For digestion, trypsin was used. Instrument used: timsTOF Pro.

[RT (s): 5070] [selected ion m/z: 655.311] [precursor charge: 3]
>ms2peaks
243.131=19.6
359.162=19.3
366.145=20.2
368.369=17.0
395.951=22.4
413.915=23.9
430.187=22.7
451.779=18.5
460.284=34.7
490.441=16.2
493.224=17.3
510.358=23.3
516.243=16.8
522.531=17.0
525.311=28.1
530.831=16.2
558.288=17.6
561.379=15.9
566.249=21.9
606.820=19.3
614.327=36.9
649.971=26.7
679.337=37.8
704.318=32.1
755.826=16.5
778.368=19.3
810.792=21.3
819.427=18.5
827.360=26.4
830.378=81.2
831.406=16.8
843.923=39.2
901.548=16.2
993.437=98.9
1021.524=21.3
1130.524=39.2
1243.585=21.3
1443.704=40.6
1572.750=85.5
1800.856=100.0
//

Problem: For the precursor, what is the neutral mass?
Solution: The calculation (m/z − 1.00728) × 3 returns 1962.911 Da.

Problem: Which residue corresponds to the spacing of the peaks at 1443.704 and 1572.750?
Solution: Observed 129.046, residue mass 129.043, matched to glutamate (E).

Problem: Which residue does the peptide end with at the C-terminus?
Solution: R, that is, arginine.

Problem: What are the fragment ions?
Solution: 830.378 (y7+), 993.437 (y8+), 1243.585 (y10+), 1443.704 (y12+), 1572.750 (y13+), 1800.856 (y15+), 778.368 (b13++)

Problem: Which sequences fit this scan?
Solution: YDLESILHYGSNYFSR (0.99)

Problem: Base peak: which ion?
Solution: m/z 1800.856 is identified as y15+, representing the last 15 residues (DLESILHYGSNYFSR), charge 1+.

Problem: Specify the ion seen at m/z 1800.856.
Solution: Peak m/z 1800.856 -> y15+: the last 15 residues (DLESILHYGSNYFSR), charge 1+.

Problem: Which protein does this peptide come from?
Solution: Astacin-like metalloendopeptidase isoform X1 (LOC109054889, A0A9R0B4K5, Cyprinus carpio), residues 207 to 222 (other genes whose proteins hold it: 2).

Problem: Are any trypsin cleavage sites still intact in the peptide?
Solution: Missed cleavages: none.